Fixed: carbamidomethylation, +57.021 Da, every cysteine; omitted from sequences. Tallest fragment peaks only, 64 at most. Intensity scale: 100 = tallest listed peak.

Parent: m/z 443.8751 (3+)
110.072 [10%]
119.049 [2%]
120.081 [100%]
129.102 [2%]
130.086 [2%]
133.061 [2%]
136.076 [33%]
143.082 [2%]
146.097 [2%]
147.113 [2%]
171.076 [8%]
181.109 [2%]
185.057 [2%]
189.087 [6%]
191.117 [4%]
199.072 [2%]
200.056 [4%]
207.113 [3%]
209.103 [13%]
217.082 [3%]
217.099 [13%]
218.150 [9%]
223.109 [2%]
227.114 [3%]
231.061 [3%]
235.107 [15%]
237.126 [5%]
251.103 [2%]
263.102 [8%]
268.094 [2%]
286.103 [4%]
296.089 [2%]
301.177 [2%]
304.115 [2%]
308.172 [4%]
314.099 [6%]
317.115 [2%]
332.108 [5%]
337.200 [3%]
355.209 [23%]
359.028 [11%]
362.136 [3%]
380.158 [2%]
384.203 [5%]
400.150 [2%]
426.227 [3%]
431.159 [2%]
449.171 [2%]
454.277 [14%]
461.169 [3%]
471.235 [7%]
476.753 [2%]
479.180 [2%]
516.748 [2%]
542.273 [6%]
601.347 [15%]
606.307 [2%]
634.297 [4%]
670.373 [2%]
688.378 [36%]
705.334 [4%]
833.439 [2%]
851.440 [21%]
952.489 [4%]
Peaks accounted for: 147.113 = y1 | 218.150 = y2 | 355.209 = y3 | 454.277 = y4 | 601.347 = y5 | 301.177 = y5²⁺ | 688.378 = y6 | 851.440 = y7 | 426.227 = y7²⁺ | 952.489 = y8 | 476.753 = y8²⁺ | 263.102 = b2 | 479.180 = b4 | 129.102 = y1-H2O | 130.086 = y1-NH3 | 337.200 = y3-H2O | 670.373 = y6-H2O | 833.439 = y7-H2O | 461.169 = b4-H2O | 235.107 = a2 | 181.109 = internal HA-CO | 189.087 = internal N(+0.98)T-CO | 199.072 = internal N(+0.98)T-H2O | 209.103 = internal HA | 217.082 = internal N(+0.98)T | 223.109 = internal YS-CO | 231.061 = internal DN(+0.98) | 251.103 = internal YS | 308.172 = internal VHA | 314.099 = internal DN(+0.98)T-H2O | 332.108 = internal DN(+0.98)T | 384.203 = internal FVH | 471.235 = internal SFVH | 110.072 = imm. H | 120.081 = imm. F | 136.076 = imm. Y
Call: FDN(+0.98)TYSFVHAK - 99%
Chemical formula: C62H84N14O19 | Calculated monoisotopic mass: 1328.6037 Da | Mass error: -0.2 ppm | Cleavages seen: 9 of 10 | Precursor neutral mass: 1328.603 Da

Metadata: Sample species: Homo sapiens. The sample was digested using trypsin. How were the ions fragmented? By HCD.